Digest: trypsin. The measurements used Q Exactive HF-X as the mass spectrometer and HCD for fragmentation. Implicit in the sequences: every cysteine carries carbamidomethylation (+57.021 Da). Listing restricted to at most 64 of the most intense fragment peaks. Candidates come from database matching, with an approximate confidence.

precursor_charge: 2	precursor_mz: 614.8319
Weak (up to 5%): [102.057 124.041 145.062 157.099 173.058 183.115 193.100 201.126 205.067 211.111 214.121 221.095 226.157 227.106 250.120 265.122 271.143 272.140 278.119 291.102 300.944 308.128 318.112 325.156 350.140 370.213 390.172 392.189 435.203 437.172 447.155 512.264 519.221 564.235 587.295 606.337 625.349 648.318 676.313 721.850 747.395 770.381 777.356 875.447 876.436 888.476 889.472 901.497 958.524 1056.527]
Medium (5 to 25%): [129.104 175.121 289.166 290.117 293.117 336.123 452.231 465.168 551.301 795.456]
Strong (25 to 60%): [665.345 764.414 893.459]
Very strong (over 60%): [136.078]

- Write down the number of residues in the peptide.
  The peptide has 11 residues.

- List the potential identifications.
  GVNYGIIEAHR
Certainty: very strong
Could also be: nothing close

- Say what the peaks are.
  136.078: imm. Y, 175.121: y1, 129.104: a2, 795.456: y7, 625.349: y5, 271.143: b3, 102.057: imm. E, 512.264: y4, 157.099: b2, 958.524: y8, 587.295: b6-NH3
Probably mixed in: DGYEVNVYNR (2+, m/z 614.79): 173.058: b2, 289.166: y2, 336.123: b3, 452.231: y3, 465.168: b4, 551.301: y4, 564.235: b5, 665.345: y5, 764.414: y6, 777.356: b7, 893.459: y7, 1056.527: y8